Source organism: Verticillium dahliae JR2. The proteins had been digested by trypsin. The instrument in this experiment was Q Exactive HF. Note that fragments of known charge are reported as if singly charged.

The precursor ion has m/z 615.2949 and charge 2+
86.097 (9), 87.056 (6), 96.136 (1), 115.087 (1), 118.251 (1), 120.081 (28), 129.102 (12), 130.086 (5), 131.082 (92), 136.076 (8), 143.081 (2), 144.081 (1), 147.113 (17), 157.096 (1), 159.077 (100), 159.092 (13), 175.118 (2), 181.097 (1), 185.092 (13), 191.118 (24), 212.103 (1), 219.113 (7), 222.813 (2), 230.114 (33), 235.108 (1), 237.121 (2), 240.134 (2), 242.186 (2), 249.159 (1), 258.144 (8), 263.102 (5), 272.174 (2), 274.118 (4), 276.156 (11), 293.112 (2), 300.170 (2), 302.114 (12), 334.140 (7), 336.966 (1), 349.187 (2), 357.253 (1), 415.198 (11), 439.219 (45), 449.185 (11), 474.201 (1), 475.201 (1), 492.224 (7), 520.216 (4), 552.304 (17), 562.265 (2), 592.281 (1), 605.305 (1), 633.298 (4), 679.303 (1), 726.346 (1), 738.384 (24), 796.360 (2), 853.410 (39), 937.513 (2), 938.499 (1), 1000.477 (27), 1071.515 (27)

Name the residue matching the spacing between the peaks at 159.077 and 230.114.
The gap equals 71.037 and corresponds to alanine (A), which has a residue mass of 71.037.

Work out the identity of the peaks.
147.113 is y1 +K, 276.156 is y2 +E, 439.219 is y3 +Y, 552.304 is y4 +I, 738.384 is y5 +W, 853.410 is y6 +D, 1000.477 is y7 +F, 1071.515 is y8 +A, 159.077 is b2 +SA, 230.114 is b3 +A, 129.102 is y1-18, 130.086 is y1-17, 258.144 is y2-18, 492.224 is y7-17^2, 212.103 is b3-18, 474.201 is b5-18, 131.082 is a2, 115.087 is internal AA-28, 143.081 is internal AA, 191.118 is internal AF-28, 219.113 is internal AF, 235.108 is internal FD-28, 263.102 is internal FD, 272.174 is internal WI-28, 274.118 is internal DW-28, 293.112 is internal YE, 300.170 is internal WI, 302.114 is internal DW, 334.140 is internal AFD, 415.198 is internal DWI, 449.185 is internal FDW, 520.216 is internal AFDW, 562.265 is internal FDWI, 592.281 is internal WIYE, 86.097 is imm L/I, 120.081 is imm F, 136.076 is imm Y, 159.092 is imm W

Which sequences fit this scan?
* SAAFDWIYEK, probability 0.99

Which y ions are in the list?
y1, y2, y3, y4, y5, y6, y7 and y8.

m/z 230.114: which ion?
mz=230.114; ion=b3; description=the first 3 residues (SAA), charge 1+

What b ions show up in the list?
b2 and b3.

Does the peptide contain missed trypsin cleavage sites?
Count: 0.